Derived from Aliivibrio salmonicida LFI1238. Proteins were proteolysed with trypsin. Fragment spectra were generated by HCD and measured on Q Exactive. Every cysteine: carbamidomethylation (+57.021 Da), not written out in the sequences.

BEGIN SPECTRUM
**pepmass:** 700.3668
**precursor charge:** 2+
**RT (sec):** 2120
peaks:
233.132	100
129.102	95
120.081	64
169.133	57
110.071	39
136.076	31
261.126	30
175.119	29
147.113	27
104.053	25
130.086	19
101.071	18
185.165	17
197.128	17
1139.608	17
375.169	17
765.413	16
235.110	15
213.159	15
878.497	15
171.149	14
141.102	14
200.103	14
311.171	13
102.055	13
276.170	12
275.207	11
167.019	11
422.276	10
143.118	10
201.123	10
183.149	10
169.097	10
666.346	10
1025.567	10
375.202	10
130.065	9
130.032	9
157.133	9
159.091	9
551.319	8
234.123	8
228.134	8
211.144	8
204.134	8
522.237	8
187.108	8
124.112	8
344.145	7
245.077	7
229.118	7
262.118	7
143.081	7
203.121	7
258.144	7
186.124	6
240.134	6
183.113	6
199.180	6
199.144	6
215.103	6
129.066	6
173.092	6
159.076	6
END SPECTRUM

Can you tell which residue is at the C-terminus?
K, lysine.

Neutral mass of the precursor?
It comes to 1398.719 Da, via (m/z − 1.00728) × 2.

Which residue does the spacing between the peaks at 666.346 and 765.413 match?
Observed 99.067, residue mass 99.068, matched to valine (V).

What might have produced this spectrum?
M(+15.99)INFLVDEFKK (confidence 0.99)

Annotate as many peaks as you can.
102.055: imm(E)
104.053: imm(M)
120.081: imm(F)
129.102: y_1-H2O
130.086: y_1-NH3
147.113: y_1
197.128: b_2-CH4SO
233.132: a_2
261.126: b_2
275.207: y_2
311.171: b_3-CH4SO
344.145: internal-VDE
375.169: b_3
375.202: internal-INF
422.276: y_3
522.237: b_4
551.319: y_4
666.346: y_5
765.413: y_6
878.497: y_7
1025.567: y_8
1139.608: y_9

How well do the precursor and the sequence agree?
Calc. m/z 700.3681, error -1.9 ppm.

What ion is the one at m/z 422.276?
Ion y_3 is the peak at m/z 422.276: the last 3 residues (FKK), charge 1+.